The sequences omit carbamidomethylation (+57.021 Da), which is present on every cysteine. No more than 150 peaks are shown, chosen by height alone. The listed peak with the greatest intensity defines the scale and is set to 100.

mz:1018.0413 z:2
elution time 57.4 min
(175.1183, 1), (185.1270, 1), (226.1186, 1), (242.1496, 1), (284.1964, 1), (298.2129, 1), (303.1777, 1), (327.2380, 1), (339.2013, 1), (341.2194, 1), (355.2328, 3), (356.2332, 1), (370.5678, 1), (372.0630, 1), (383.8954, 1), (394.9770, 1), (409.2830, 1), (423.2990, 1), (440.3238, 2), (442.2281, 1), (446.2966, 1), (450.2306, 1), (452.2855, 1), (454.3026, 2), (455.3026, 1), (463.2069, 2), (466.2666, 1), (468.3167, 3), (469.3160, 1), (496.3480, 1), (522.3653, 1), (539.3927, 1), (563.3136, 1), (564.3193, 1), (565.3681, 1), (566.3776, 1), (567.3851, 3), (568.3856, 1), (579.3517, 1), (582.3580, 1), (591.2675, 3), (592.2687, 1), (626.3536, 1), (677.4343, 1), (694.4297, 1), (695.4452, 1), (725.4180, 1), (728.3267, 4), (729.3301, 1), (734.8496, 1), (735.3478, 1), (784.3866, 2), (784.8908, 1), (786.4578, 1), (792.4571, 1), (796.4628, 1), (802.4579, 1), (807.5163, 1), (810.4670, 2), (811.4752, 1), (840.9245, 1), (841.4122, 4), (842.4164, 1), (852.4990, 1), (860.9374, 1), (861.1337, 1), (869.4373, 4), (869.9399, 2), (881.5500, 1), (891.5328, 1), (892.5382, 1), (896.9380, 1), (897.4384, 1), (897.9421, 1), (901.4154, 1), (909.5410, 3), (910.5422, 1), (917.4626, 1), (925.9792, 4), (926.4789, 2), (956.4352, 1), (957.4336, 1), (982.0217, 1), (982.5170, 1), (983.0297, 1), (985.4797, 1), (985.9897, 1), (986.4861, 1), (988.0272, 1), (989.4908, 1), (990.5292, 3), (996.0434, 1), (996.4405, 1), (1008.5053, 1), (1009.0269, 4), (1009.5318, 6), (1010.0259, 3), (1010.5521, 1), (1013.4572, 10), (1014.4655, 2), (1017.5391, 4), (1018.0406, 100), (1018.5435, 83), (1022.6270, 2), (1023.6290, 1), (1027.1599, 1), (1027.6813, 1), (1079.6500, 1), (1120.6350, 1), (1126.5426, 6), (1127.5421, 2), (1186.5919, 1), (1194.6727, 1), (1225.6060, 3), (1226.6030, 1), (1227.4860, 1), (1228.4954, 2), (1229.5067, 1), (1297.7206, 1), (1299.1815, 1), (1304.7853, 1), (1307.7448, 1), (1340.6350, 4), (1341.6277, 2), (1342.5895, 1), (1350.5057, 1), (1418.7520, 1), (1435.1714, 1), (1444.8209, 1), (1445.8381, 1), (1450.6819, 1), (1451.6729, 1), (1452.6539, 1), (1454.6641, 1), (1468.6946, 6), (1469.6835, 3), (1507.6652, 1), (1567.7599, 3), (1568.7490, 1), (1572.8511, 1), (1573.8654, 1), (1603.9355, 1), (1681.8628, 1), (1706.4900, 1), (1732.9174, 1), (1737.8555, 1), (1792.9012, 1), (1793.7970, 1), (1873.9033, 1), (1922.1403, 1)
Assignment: ALLGLVQDVIGDLHQCQR
Conf.: 0.99
Mods: only the fixed ones | Chemical formula: C87H147N27O27S | Precursor mass error: +0.0 ppm | Share of listed intensity explained: 88% | Precursor neutral mass: 2034.068 Da | Stretches of unproven order: A1-L2
Fragment matches:
175.1183 y_1
185.1270 b_2
284.1964 internal LLG
298.2129 b_3
303.1777 y_2
327.2380 a_4
341.2194 internal LVQ
355.2328 b_4
356.2332 b_4 isotope
440.3238 a_5
442.2281 internal VQDV
463.2069 y_3
468.3167 b_5
469.3160 b_5 isotope
539.3927 a_6
567.3851 b_6
568.3856 b_6 isotope
591.2675 y_4
592.2687 y_4 isotope
677.4343 b_7-H2O
695.4452 b_7
728.3267 y_5
729.3301 y_5 isotope
734.8496 y_12²⁺
735.3478 y_12²⁺ isotope
784.3866 y_13²⁺
784.8908 y_13²⁺ isotope
792.4571 b_8-H2O
810.4670 b_8
811.4752 b_8 isotope
840.9245 y_14²⁺
841.4122 y_6
842.4164 y_6 isotope
869.4373 y_15²⁺
869.9399 y_15²⁺ isotope
881.5500 a_9
891.5328 b_9-H2O
892.5382 b_9-H2O isotope
909.5410 b_9
910.5422 b_9 isotope
917.4626 y_16-NH3²⁺
925.9792 y_16²⁺
926.4789 y_16²⁺ isotope
956.4352 y_7
957.4336 y_7 isotope
996.4405 y_8-NH3
1009.0269 prec-H2O²⁺
1009.5318 prec-NH3²⁺
1010.0259 prec-NH3²⁺ isotope
1013.4572 y_8
1014.4655 y_8 isotope
1018.0406 prec²⁺
1018.5435 prec²⁺ isotope
1022.6270 b_10
1023.6290 b_10 isotope
1079.6500 b_11
1126.5426 y_9
1127.5421 y_9 isotope
1194.6727 b_12
1225.6060 y_10
1226.6030 y_10 isotope
1307.7448 b_13
1340.6350 y_11
1341.6277 y_11 isotope
1444.8209 b_14
1450.6819 y_12-H2O
1451.6729 y_12-NH3
1468.6946 y_12
1567.7599 y_13
1572.8511 b_15
1573.8654 b_15 isotope
1732.9174 b_16
1737.8555 y_15

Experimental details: Experimental condition: run type: standard. Precursors were fragmented using HCD. No biological sample was used; the peptides were synthesised.